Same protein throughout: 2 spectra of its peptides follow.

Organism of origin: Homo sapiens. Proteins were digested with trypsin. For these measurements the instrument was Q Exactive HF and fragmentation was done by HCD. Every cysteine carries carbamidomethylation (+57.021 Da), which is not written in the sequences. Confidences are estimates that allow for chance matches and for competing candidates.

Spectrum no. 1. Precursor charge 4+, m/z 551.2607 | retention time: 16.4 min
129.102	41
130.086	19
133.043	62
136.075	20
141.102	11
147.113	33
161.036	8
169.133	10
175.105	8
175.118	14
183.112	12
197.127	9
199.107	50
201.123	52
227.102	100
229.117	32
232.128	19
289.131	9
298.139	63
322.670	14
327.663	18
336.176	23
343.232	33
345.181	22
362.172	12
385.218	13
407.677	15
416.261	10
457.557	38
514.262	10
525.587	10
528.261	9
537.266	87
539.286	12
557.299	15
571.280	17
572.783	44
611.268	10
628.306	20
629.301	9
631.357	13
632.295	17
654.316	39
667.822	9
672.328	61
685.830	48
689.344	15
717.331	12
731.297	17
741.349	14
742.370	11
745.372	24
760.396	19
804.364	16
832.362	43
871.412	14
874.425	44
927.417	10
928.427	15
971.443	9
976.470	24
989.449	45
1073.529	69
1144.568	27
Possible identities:
  N[+0.9840]LREGTCPEAPTDECKPVK | 95%
Fragment ions: 129.102 = y1-H2O+, 130.086 = y1-NH3+, 133.043 = imm(C(cam)), 147.113 = y1+, 169.133 = int(PV-CO), 197.127 = int(PV), 199.107 = int(PT), 201.123 = a2+, 227.102 = int(PE), 229.117 = b2+, 289.131 = int(CK), 298.139 = int(PEA), 327.663 = b6-H2O++, 343.232 = y3+, 385.218 = b3+, 407.677 = b7-H2O++, 457.557 = y12+++, 514.262 = b4+, 528.261 = y9-H2O++, 537.266 = y9++, 571.280 = b5+, 572.783 = y10++, 611.268 = int(PEAPTD), 628.306 = y11-H2O++, 631.357 = y5+, 654.316 = b6-H2O+, 672.328 = b6+, 685.830 = y12++, 731.297 = int(PTDECK), 760.396 = y6+, 804.364 = a7+, 832.362 = b7+, 976.470 = y8+, 1073.529 = y9+, 1144.568 = y10+

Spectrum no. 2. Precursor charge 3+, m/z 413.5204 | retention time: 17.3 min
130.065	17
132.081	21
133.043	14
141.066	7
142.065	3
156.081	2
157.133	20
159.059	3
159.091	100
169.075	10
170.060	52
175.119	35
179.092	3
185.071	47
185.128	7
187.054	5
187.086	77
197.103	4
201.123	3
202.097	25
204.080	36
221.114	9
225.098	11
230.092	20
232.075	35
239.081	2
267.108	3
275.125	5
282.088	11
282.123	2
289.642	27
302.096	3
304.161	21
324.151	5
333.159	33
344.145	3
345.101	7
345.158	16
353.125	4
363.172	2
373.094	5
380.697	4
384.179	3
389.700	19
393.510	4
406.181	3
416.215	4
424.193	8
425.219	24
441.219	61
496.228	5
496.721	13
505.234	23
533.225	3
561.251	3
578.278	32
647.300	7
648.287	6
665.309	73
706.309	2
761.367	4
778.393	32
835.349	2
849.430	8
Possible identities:
  [+43.0058]-WCALSHHER | 90%
Fragment ions: 133.043 = imm(C(cam)), 157.133 = int(AL-CO), 159.091 = imm(W), 175.119 = y1+, 185.128 = int(AL), 197.103 = int(SH-CO), 201.123 = int(LS), 202.097 = a1+, 204.080 = int(CA-CO), 221.114 = y3++, 225.098 = int(SH), 230.092 = b1+, 232.075 = int(CA), 267.108 = int(HE), 275.125 = int(HH), 289.642 = y4++, 304.161 = y2+, 324.151 = y5-H2O++, 333.159 = y5++, 345.158 = int(CAL), 380.697 = y6-H2O++, 389.700 = y6++, 416.215 = y7-H2O++, 424.193 = y3-NH3+, 425.219 = y7++, 441.219 = y3+, 496.228 = y8-H2O++, 496.721 = y8-NH3++, 505.234 = y8++, 561.251 = y4-NH3+, 578.278 = y4+, 647.300 = y5-H2O+, 648.287 = y5-NH3+, 665.309 = y5+, 761.367 = y6-NH3+, 778.393 = y6+, 849.430 = y7+

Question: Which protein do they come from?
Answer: Serotransferrin (TF, P02787).

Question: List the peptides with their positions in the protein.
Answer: NLREGTCPEAPTDECKPVK (344-362), WCALSHHER (363-371).

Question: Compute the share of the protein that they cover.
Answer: 28 of 698 residues (4%).